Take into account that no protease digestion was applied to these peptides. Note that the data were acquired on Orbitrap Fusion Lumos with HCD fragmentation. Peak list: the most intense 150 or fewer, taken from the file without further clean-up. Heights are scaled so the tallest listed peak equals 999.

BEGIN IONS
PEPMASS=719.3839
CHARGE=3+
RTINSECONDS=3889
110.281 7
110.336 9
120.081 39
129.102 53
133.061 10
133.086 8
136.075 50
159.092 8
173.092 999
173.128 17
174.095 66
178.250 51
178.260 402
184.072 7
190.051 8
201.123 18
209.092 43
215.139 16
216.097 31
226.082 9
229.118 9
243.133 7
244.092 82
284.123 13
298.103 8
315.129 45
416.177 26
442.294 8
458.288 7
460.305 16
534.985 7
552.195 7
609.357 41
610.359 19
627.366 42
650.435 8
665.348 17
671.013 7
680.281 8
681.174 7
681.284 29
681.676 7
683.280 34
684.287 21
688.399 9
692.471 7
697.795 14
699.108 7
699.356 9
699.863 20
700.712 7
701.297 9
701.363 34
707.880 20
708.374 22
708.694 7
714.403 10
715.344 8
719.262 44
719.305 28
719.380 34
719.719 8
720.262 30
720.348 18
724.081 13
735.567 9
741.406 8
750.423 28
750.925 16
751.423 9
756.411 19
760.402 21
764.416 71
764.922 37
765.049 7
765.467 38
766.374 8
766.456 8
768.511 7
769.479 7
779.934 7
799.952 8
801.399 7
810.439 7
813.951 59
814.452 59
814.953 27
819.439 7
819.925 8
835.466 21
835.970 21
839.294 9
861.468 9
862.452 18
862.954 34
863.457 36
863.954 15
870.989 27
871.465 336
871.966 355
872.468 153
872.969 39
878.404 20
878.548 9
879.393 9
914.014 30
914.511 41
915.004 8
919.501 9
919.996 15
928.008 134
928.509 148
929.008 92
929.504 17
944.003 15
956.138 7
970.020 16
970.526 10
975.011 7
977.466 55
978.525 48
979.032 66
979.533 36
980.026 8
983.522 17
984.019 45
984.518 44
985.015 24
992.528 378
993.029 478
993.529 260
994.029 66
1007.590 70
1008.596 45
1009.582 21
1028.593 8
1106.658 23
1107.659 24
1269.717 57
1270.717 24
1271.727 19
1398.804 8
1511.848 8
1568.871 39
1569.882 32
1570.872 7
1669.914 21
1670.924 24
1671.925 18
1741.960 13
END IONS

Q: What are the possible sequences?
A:
#1 NEATGNKYVPRAILVDLEPG, probability 99%

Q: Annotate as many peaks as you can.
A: 173.092 [y2], 870.989 [y16++], 244.092 [b2], 315.129 [b3], 416.177 [b4], 715.344 [b7], 878.404 [b8], 977.466 [b9], 707.880 [b13++], 764.416 [b14++], 813.951 [b15++], 871.465 [b16++], 928.008 [b17++], 992.528 [b18++], 284.123 [y3-H2O], 226.082 [b2-H2O], 298.103 [b3-NH3], 699.356 [b13-NH3++], 862.452 [b16-H2O++], 862.954 [b16-NH3++], 919.501 [b17-NH3++], 983.522 [b18-H2O++], 984.019 [b18-NH3++], 216.097 [a2], 719.380 [precursor+++], 201.123 [internal-DL-CO], 215.139 [internal-LE-CO], 229.118 [internal-DL], 243.133 [internal-LE], 650.435 [internal-PRAILV], 136.075 [imm Y], 174.095 [y2 iso1], 719.719 [precursor+++ iso1], 764.922 [b14++ iso1], 814.452 [b15++ iso1], 814.953 [b15++ iso2], 863.457 [b16-NH3++ iso1], 863.954 [b16-NH3++ iso2], 871.966 [b16++ iso1], 872.468 [b16++ iso2], 872.969 [b16++ iso3], 919.996 [b17-NH3++ iso1], 928.509 [b17++ iso1], 929.008 [b17++ iso2], 929.504 [b17++ iso3], 984.518 [b18-NH3++ iso1], 985.015 [b18-NH3++ iso2], 993.029 [b18++ iso1], 993.529 [b18++ iso2], 994.029 [b18++ iso3]

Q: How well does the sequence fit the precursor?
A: The m/z calculates to 719.3831, so the error is +1.2 ppm.